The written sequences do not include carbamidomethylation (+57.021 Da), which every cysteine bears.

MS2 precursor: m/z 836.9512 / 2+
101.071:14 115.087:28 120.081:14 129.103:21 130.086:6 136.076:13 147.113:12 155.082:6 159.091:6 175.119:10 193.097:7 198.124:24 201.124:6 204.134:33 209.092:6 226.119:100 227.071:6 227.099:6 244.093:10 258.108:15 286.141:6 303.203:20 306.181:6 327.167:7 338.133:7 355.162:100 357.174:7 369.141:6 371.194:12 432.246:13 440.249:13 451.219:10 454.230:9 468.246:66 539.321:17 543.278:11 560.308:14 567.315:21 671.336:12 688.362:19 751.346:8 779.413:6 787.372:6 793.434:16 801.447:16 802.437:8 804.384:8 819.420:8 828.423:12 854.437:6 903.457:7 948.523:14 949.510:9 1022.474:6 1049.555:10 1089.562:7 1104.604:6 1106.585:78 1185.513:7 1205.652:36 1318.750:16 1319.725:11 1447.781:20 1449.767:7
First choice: PQELVGTFIQQEVGK
Est. probability: 0.99
PTMs: none; Error: +2.8 ppm; Share of listed intensity explained: 77%; Measured neutral mass: 1671.888 Da; Order not fixed by the main ion series: P1-Q2
Ion assignments: Q immonium 101.071, F immonium 120.081, y1-H2O 129.103, y1-NH3 130.086, y1 147.113, a2 198.124, y2 204.134, b2-NH3 209.092, b2 226.119, internal-QE 258.108, internal-EVG 286.141, y3 303.203, a3 327.167, b3-NH3 338.133, b3 355.162, internal-QEV 357.174, internal-QEL 371.194, y4 432.246, a4 440.249, b4-NH3 451.219, b4 468.246, a5 539.321, y5-NH3 543.278, y5 560.308, b5 567.315, y6-NH3 671.336, y6 688.362, y14-H2O++ 779.413, y7 801.447, b8-H2O 854.437, y8 948.523, y9 1049.555, y10-NH3 1089.562, y10 1106.585, y11 1205.652, y12 1318.750, y13 1447.781

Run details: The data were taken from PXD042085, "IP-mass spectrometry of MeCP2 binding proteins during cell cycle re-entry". The analysed material came from Mus musculus. Sample details: strain: NIH3T3; material: cells; time: 9 hours. Proteolytic enzyme: trypsin. Measured on Q Exactive.